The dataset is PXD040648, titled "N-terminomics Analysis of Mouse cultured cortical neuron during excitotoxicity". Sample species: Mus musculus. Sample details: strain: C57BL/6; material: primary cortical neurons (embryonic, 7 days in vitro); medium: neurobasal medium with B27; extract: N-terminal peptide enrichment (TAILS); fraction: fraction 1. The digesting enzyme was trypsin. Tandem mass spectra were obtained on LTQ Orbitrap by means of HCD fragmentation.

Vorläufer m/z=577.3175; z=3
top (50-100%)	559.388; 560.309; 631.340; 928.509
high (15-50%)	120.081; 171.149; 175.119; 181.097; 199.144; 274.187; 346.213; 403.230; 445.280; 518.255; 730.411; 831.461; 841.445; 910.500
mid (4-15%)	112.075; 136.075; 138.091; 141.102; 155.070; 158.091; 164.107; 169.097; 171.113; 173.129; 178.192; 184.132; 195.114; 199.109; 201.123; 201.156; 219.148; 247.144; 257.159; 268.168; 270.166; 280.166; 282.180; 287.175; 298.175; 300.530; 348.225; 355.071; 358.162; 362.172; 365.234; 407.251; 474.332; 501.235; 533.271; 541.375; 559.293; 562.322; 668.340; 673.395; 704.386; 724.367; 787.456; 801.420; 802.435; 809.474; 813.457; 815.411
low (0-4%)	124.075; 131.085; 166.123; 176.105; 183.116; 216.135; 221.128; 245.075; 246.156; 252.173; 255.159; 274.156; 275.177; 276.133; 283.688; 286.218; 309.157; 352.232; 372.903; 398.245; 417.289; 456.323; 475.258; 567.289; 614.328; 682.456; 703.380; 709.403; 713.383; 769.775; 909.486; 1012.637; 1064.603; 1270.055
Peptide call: (+28.03)-AVFVDLEPTVIDEVR
Probability correct: 0.90
PTMs: dimethylation on the N-terminus
Formula: C79H128N18O25
Calculated monoisotopic mass: 1728.9298 Da
Mass error: +0.5 ppm
Explained intensity: 66%
Bond coverage: 13 of 14
Measured neutral mass: 1728.931 Da
Order not shown by the fragments: A1-V2
Peak identities: b5 at 560.309, y5 at 631.340, y8 at 928.509, y6 at 730.411, b3 at 346.213, y7 at 831.461, b2 at 199.144, immonium F at 120.081, y4 at 518.255, y2 at 274.187, y1 at 175.119, y3 at 403.230, a2 at 171.149, y8-H2O at 910.500, b4 at 445.280, internal PT-H2O at 181.097, b7 at 802.435, internal PT-CO at 171.113, b6 at 673.395, internal PT at 199.109, internal FVD at 362.172, internal DLE at 358.162, internal PTV-H2O at 280.166, internal TV at 201.123, y2-NH3 at 257.159, internal PTV at 298.175, y1-NH3 at 158.091, internal VF at 247.144, internal VF-CO at 219.148, y4-NH3 at 501.235, internal TV-CO at 173.129, a4 at 417.289, internal DE at 245.075, internal FVDL at 475.258, y6-NH3 at 713.383